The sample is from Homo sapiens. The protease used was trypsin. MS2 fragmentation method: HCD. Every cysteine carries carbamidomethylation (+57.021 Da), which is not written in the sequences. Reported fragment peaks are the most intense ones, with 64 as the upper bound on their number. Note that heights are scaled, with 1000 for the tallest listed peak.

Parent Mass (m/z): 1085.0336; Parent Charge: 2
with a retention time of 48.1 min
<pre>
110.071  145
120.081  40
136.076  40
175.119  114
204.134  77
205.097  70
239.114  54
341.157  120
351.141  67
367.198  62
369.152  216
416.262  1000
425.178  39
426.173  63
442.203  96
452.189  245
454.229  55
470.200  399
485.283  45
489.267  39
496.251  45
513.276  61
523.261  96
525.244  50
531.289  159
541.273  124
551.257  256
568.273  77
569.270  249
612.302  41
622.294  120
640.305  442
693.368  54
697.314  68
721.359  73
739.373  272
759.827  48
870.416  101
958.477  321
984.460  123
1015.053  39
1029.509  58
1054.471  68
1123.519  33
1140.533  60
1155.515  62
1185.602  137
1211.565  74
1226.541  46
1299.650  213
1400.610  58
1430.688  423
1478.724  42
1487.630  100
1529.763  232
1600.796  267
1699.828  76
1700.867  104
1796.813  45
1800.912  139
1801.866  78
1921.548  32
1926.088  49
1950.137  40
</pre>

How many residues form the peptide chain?
Length: 23 residues.

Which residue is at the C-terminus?
Arginine, written R.

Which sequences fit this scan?
SGSHTVAVMNVGAPAAGMN[+0.9840]AAVR, 99%

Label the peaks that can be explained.
immonium H 110.071, y1 175.119, internal HT 239.114, a4 341.157, b4-H2O 351.141, b4 369.152, y4 416.262, a5 442.203, b5-H2O 452.189, b5 470.200, y5 531.289, a6 541.273, b6-H2O 551.257, b6 569.270, b7-H2O 622.294, b7 640.305, b8-H2O 721.359, b8 739.373, b9 870.416, y10 958.477, b10 984.460, y11 1029.509, b12-NH3 1123.519, y13 1185.602, y14 1299.650, y15 1430.688, y16 1529.763, y17 1600.796, y19 1800.912

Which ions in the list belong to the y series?
y1, y4, y5, y10, y11, y13, y14, y15, y16, y17 and y19.

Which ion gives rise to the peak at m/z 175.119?
The signal at m/z 175.119 corresponds to y1, namely the last residue (R), charge 1+.